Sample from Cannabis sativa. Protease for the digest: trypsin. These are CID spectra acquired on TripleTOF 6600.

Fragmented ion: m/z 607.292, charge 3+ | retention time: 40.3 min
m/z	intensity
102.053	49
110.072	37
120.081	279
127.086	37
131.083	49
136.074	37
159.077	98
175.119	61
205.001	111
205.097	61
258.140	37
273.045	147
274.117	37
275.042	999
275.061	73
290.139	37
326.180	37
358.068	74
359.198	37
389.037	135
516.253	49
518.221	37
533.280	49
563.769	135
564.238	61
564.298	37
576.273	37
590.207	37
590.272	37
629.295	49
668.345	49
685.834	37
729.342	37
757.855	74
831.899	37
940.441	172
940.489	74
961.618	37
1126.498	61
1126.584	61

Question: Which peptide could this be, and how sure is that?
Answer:
* SAFGSIMWSNAEHQVR (prob. 99%)

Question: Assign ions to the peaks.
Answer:
102.053 imm E
110.072 imm H
120.081 imm F
131.083 a2
159.077 b2
175.119 y1
563.769 y9²⁺
629.295 y10²⁺
668.345 y5
685.834 y11²⁺
729.342 y12²⁺
757.855 y13²⁺
940.441 y8

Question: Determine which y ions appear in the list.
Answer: y1, y5, y8, y9, y10, y11, y12 and y13.

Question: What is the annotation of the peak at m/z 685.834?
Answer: m/z 685.834 is assigned as y11²⁺, that is, the last 11 residues (IMWSNAEHQVR), charge 2+.

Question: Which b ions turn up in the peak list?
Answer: b2.

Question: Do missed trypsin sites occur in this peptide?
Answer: No missed sites.